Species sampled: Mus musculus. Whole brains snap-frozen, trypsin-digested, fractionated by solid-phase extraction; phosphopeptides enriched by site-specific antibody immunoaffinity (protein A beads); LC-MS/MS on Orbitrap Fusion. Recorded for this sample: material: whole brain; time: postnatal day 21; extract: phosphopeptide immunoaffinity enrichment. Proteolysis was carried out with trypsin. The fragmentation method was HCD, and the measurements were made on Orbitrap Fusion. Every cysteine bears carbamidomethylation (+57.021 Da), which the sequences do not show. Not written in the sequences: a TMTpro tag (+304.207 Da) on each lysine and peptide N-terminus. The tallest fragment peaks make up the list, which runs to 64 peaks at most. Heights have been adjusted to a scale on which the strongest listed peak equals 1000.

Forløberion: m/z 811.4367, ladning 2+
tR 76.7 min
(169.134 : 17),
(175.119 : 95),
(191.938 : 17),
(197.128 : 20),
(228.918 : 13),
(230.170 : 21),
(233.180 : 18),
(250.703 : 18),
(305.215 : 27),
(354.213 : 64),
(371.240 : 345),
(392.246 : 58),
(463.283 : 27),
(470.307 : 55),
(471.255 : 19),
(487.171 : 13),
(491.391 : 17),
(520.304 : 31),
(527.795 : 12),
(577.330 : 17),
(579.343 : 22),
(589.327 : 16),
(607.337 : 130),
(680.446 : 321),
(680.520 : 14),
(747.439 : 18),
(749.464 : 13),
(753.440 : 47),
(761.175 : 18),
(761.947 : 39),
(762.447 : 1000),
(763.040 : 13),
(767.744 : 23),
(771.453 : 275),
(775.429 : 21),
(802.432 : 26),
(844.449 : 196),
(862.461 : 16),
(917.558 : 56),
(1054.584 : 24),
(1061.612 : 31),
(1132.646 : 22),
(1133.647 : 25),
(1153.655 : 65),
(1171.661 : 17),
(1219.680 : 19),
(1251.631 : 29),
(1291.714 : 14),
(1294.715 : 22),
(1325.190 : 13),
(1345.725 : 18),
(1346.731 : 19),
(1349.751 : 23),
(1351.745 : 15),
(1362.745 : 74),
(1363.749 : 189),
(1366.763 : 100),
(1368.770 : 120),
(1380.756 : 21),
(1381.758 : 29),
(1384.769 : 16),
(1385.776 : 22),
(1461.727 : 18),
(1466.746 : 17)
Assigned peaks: [(175.119, "y1"), (371.240, "y3"), (470.307, "y4"), (680.446, "y6"), (392.246, "b1"), (463.283, "b2"), (520.304, "b3"), (607.337, "b4"), (775.429, "b6"), (1251.631, "b10"), (354.213, "y3-NH3"), (749.464, "y7-H3PO4"), (917.558, "y9-H3PO4"), (1061.612, "y11-H3PO4"), (1132.646, "y12-H3PO4"), (589.327, "b4-H2O"), (844.449, "b7-H3PO4"), (1054.584, "b9-H3PO4"), (1153.655, "b10-H3PO4"), (579.343, "a4"), (762.447, "precursor-H3PO4++"), (802.432, "precursor-H2O++"), (169.134, "int. VP-CO"), (197.128, "int. VP"), (305.215, "intact tag"), (1133.647, "y12-H3PO4 13C")]
Rank 1: SAGSPAS(ph)PLVPVR - very high
Mods: phosphorylation on S7
Precursor mass error: +1.7 ppm
Matched intensity: 66%
Backbone bonds with an ion: 9 of 12
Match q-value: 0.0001
Protein match: Potassium/sodium hyperpolarization-activated cyclic nucleotide-gated channel 3 (Hcn3, O88705)
Position in protein: 648-660
Protein's organism: Mus musculus
Stretches of unproven order: P5-A6, P8-L9, P11-V12